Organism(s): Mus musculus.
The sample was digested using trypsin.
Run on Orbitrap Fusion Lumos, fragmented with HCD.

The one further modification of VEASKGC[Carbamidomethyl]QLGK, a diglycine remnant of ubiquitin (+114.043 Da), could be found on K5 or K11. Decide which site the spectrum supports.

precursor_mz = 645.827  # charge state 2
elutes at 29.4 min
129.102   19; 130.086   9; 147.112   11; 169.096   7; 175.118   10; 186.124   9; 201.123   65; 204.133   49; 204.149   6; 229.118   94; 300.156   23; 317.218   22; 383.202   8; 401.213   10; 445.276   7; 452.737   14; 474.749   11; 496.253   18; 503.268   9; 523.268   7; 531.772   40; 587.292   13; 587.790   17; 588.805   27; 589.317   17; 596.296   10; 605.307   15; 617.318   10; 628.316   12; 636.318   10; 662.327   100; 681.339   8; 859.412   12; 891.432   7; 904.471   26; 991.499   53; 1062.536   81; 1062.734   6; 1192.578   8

K5 accounts for y2 at 204.133, y3 at 317.218 and y6 at 662.327, which K11 cannot do. The residue carrying it is K5: VEASK[GG]GC[Carbamidomethyl]QLGK.

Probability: 99%
Fragment ions: 129.102: y1-H2O | 130.086: y1-NH3 | 147.112: y1 | 186.124: y2-H2O | 201.123: a2 | 204.133: y2 | 229.118: b2 | 300.156: b3 | 317.218: y3 | 383.202: int. ASK[GG]-H2O | 401.213: int. ASK[GG] | 445.276: y4 | 452.737: y7^2 | 496.253: y8^2 | 531.772: y9^2 | 587.292: y10-H2O^2 | 587.790: y10-H2O^2 M+1 | 596.296: y10^2 | 605.307: y5 | 662.327: y6 | 904.471: y7 | 991.499: y8 | 1062.536: y9